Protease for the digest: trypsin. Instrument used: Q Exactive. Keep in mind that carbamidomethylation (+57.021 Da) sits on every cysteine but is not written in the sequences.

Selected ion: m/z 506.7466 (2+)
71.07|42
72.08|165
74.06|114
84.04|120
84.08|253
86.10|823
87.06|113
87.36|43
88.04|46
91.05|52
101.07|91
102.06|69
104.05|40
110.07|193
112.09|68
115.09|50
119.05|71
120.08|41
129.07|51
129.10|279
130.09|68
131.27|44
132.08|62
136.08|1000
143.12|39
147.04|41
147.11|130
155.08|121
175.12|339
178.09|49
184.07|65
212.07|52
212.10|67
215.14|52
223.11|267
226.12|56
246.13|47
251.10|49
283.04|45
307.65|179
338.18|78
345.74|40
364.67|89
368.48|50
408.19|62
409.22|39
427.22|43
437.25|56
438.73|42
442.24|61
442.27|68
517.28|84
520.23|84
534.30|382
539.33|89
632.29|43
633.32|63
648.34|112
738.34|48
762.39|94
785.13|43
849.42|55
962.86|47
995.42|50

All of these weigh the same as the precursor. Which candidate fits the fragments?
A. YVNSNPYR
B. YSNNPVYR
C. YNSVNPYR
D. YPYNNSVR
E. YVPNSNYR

(B)
Ion types: b and y; matched: 3 for A, 8 for B, 4 for C, 2 for D and 3 for E.

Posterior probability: 0.99
Interpreted peaks:
72.08 Imm-V
87.06 Imm-N
112.09 Imm-R-NH3
136.08 Imm-Y
175.12 y1
223.11 a2
251.10 b2
338.18 y2
437.25 y3
517.28 y4-NH3
534.30 y4
648.34 y5
762.39 y6
849.42 y7